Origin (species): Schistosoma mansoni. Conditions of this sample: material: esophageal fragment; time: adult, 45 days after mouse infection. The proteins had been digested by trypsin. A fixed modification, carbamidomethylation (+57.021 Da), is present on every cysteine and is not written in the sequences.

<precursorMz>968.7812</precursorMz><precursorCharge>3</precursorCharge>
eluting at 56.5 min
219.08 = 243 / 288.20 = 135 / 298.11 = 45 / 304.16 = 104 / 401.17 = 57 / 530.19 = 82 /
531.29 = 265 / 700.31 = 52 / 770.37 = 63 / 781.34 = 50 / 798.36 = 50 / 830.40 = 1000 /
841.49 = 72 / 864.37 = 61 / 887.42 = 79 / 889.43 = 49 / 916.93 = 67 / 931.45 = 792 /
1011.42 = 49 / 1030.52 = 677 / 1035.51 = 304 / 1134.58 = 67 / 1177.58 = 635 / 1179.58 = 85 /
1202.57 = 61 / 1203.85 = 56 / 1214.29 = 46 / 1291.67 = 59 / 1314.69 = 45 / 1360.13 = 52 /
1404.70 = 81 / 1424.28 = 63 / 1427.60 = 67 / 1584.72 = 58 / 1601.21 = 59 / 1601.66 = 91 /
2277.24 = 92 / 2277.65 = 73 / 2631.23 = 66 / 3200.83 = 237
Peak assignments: y2 +LR at 288.20 | y4 +NE at 531.29 | y7 +PSD at 830.40 | y8 +T at 931.45 | y9 +V at 1030.52 | y10 +F at 1177.58 | y12 +NL at 1404.70 | b2 +SM at 219.08 | b15++ at 864.37 | b5-H2O at 530.19 | b7-H2O at 700.31 | VDDA internal at 401.17
What it could be:
* SMVDDAVFCHSHNNLFVTPSDNELR (confidence 90%)
Formula: C123H186N36O42S2
Calculated mass: 2903.2967 Da
Precursor mass error: +8.6 ppm
Measured neutral mass: 2903.322 Da